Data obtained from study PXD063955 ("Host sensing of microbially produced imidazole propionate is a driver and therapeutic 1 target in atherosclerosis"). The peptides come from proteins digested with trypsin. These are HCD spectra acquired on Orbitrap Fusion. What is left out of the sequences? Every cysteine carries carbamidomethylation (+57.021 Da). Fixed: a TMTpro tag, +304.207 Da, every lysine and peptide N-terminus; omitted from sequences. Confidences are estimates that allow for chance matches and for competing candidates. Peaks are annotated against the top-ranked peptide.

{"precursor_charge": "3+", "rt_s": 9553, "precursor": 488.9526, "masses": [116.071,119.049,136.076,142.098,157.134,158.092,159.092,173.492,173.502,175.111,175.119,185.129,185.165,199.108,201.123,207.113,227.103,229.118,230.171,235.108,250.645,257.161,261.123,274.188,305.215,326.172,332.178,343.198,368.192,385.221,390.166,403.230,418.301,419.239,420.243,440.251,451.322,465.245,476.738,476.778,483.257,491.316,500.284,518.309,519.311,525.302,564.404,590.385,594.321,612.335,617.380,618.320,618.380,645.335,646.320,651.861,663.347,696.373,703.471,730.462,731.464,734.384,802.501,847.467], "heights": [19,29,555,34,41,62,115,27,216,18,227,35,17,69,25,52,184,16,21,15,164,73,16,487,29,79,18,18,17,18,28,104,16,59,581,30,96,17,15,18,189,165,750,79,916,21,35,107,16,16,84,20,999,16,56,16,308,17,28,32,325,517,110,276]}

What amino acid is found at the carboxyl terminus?
Arginine, written R.

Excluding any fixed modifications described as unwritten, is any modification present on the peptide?
None.

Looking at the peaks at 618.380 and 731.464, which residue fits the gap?
Difference 113.084, in line with leucine or isoleucine (L/I) (residue mass 113.084).

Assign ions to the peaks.
y1+ +R at 175.119, y2+ +V at 274.188, y3+ +E at 403.230, y4+ +P at 500.284, y4++ at 250.645, y5+ +Y at 663.347, y5++ at 332.178, y6+ +A at 734.384, y7+ +L at 847.467, b1+ +D at 420.243, b2+ +V at 519.311, b3+ +V at 618.380, b4+ +L at 731.464, b5+ +A at 802.501, y1-NH3+ at 158.092, y2-NH3+ at 257.161, y3-H2O+ at 385.221, y4-NH3+ at 483.257, y5-H2O+ at 645.335, y5-NH3+ at 646.320, a2+ at 491.316, a3+ at 590.385, a4+ at 703.471, int. LA-CO at 157.134, int. LA at 185.129, int. PE-CO at 199.108, int. EV-CO at 201.123, int. AY-CO at 207.113, int. PE at 227.103, int. EV at 229.118, int. AY at 235.108, int. YP at 261.123, int. PEV at 326.172, int. YPE at 390.166, immonium Y at 136.076, intact tag at 305.215

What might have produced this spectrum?
DVVLAYPEVR (prob. 0.99)

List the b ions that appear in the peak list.
b1, b2, b3, b4 and b5.